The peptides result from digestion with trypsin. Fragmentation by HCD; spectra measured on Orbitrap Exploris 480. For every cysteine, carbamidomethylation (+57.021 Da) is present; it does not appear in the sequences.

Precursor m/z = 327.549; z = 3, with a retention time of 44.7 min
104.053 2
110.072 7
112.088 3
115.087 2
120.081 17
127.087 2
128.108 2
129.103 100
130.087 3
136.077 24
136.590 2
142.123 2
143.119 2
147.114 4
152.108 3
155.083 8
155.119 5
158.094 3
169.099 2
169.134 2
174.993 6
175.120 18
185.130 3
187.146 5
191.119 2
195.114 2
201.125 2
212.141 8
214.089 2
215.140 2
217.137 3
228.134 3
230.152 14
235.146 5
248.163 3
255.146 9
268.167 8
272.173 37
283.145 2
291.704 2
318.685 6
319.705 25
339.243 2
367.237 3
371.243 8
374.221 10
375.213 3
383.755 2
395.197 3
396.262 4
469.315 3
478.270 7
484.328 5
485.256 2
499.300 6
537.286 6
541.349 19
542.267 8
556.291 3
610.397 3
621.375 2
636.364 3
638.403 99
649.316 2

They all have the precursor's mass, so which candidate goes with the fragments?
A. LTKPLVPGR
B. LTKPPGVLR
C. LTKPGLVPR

C. Totals of matched b and y ions: 6 for A, 6 for B and 11 for C.

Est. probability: 0.99
Labelled peaks:
* 638.403 = y6
* 272.173 = y2
* 319.705 = y6^2+
* 541.349 = y5
* 175.120 = y1
* 230.152 = internal-TK
* 255.146 = y2-NH3
* 268.167 = internal-PGL
* 371.243 = y3
* 212.141 = internal-TK-H2O
* 155.083 = internal-PG
* 187.146 = a2
* 484.328 = y4
* 396.262 = internal-KPGL
* 158.094 = y1-NH3
* 367.237 = internal-PGLV
* 112.088 = immonium R-NH3
* 610.397 = b6
* 383.755 = y7^2+
* 215.140 = b2
* 136.590 = y2^2+
* 621.375 = y6-NH3
* 127.087 = internal-PG-CO